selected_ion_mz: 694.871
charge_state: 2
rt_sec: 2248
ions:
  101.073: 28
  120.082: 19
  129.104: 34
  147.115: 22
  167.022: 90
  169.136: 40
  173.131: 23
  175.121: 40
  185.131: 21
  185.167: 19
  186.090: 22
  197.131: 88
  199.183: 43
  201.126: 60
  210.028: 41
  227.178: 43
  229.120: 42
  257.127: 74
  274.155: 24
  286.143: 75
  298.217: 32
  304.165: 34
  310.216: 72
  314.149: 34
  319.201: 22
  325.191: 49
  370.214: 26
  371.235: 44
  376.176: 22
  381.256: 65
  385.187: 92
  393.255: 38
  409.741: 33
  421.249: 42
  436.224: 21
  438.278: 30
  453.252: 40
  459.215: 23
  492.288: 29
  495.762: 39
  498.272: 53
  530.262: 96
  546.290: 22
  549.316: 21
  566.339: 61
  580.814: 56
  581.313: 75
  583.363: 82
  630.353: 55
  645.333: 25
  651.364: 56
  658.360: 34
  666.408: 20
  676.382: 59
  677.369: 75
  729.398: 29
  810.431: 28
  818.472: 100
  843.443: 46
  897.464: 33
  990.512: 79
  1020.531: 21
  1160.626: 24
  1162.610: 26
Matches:
#1 VEGIFNAKPEER	0.99
Molecular formula: C61H97N17O20 | Share of listed intensity explained: 28% | Measured neutral mass: 1387.727 Da | Order taken from the database: P9-E10
Annotated peaks:
- imm F, 120.082
- y(1), 175.121
- a(2), 201.126
- b(2), 229.120
- b(3), 286.143
- y(2), 304.165
- y(8)^2+, 495.762
- y(4), 530.262
- y(10)^2+, 580.814
- y(10)^2+ isotope, 581.313
- y(11)^2+, 645.333
- y(5), 658.360
- y(6), 729.398
- y(7), 843.443
- y(8), 990.512
- y(10), 1160.626
Probably co-isolated: LLAASDPHGPAALR (2+), giving b(2) 227.178, b(3) 298.217, y(8) 818.472, y(10) 1020.531, y(12) 1162.610

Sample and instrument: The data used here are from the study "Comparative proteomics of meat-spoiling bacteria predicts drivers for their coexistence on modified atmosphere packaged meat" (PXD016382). Recorded for this sample: material: bacterial cells; medium: meat simulation medium; time: exponential growth phase. Proteins were cut into peptides with trypsin. Fragment spectra were generated by HCD and measured on Q Exactive HF-X.